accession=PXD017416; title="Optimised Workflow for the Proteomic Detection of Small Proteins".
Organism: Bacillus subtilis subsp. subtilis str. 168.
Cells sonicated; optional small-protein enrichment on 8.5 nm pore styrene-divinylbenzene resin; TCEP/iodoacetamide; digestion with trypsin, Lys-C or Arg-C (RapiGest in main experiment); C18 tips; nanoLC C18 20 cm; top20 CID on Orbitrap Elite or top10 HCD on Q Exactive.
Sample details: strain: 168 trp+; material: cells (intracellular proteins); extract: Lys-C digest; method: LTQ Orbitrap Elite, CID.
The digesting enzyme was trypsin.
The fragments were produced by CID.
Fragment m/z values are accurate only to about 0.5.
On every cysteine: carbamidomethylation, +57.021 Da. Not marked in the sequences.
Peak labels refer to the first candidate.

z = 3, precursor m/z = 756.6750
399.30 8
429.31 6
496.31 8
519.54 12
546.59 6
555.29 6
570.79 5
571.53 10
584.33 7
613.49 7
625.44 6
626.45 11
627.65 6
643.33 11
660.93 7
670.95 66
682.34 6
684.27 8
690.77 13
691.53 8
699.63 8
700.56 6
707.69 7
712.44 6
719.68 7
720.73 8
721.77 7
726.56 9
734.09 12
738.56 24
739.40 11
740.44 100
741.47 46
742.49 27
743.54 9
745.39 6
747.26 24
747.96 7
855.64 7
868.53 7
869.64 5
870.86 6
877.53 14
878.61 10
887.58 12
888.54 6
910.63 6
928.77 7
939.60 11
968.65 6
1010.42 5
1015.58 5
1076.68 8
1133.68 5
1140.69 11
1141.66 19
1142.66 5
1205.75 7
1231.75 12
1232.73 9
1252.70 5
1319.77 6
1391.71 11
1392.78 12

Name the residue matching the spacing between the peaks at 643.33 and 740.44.
Gap: 97.11 | Match: proline (P) | Residue mass: 97.05

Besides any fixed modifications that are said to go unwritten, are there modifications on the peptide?
Nope.

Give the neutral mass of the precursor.
The calculation (m/z − 1.00728) × 3 returns 2267.003 Da.

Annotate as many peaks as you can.
643.33 y5, 740.44 y6 +P, 877.53 y7 +H, 519.54 y8²⁺ +C, 670.95 y16³⁺, 613.49 b5, 855.64 b7 +EI, 1015.58 b8 +C, 1231.75 b10 +SE, 1391.71 b11 +C, 968.65 b15²⁺, 625.44 y5-H2O, 626.45 y5-NH3, 627.65 y5-NH3 iso1, 741.47 y6 iso1, 1232.73 b10 iso1, 1392.78 b11 iso1

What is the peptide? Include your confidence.
1. EEVRVEICSECHPFYTGR (99%)

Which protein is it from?
Large ribosomal subunit protein bL31 (rpmE, Q03223), residues 29 to 46.

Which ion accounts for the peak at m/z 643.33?
The m/z 643.33 peak is y5, meaning the last 5 residues (FYTGR), charge 1+.